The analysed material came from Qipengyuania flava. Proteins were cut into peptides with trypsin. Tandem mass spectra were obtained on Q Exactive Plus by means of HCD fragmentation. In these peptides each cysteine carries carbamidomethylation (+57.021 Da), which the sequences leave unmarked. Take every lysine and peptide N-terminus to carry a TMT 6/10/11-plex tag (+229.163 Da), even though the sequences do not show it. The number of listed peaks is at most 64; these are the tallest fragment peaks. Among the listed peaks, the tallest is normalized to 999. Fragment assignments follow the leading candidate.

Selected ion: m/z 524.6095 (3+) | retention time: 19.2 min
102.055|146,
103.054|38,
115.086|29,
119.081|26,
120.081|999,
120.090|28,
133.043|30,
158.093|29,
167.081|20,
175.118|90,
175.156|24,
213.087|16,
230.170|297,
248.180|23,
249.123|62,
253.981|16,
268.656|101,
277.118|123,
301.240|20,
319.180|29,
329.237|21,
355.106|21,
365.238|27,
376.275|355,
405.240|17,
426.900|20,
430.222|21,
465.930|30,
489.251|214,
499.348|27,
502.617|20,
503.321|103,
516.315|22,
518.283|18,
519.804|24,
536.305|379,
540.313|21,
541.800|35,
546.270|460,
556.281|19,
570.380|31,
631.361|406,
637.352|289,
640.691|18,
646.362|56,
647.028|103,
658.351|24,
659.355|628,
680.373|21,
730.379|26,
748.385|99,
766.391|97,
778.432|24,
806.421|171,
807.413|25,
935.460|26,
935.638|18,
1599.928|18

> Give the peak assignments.
376.28  y1 +K
536.31  y2 +C
268.66  y2^2
637.35  y3 +T
319.18  y3^2
766.39  y4 +E
489.25  b3 +GSD
546.27  b4 +G
659.36  b5 +L
806.42  b6 +F
935.46  b7 +E
748.39  y4-H2O
631.36  a5
778.43  a6
249.12  int. FE-CO
277.12  int. FE
102.06  imm. E
120.08  imm. F
133.04  imm. C(cam)
230.17  cleaved tag

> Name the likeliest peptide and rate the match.
GSDGLFETCK
Probability: 0.99
Alternatives: -

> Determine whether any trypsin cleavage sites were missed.
There are none.